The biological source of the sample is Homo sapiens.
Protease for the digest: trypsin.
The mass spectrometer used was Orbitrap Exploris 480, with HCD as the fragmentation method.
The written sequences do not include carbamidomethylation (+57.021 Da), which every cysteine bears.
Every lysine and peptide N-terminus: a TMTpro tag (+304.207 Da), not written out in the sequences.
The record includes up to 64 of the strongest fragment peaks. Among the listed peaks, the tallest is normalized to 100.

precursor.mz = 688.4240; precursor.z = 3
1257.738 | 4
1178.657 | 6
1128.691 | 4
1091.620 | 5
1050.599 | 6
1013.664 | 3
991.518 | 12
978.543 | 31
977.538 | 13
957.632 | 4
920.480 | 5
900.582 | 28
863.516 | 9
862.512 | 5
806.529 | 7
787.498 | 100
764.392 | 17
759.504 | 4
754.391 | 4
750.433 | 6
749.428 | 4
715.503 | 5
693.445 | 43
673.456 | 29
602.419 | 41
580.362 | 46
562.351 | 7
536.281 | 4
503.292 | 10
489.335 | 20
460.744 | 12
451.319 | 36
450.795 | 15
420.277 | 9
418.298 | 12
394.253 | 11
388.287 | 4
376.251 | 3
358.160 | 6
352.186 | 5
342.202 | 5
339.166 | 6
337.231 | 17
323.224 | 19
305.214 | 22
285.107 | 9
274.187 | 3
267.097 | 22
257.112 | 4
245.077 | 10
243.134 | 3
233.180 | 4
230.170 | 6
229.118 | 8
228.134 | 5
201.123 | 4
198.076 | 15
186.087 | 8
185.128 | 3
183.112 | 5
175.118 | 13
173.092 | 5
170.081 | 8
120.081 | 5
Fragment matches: y1 +K (451.319); y2 +E (580.362); y3 +I (693.445); y4 +I (806.529); y6 +DE (1050.599); b1 +I (418.298); b2 +A (489.335); b3 +I (602.419); b4 +A (673.456); b5 +N (787.498); b6 +I (900.582); b7 +I (1013.664); b8 +D (1128.691); b9 +E (1257.738); y2-H2O (562.351); a5 (759.504); int. AI (185.128); int. AN (186.087); int. ID-CO (201.123); int. NI (228.134); int. ID (229.118); int. EI (243.134); int. DE (245.077); int. IID (342.202); int. IDE (358.160); tag ion (305.214)
Matches: {"IAIANIIDEIIEK": "very strong, 99%"}
Modifications: only the fixed ones; Chemical formula: C82[13C]14H165N17[15N]4O27; Calculated mass: 2062.2535 Da; Neutral mass: 2062.250 Da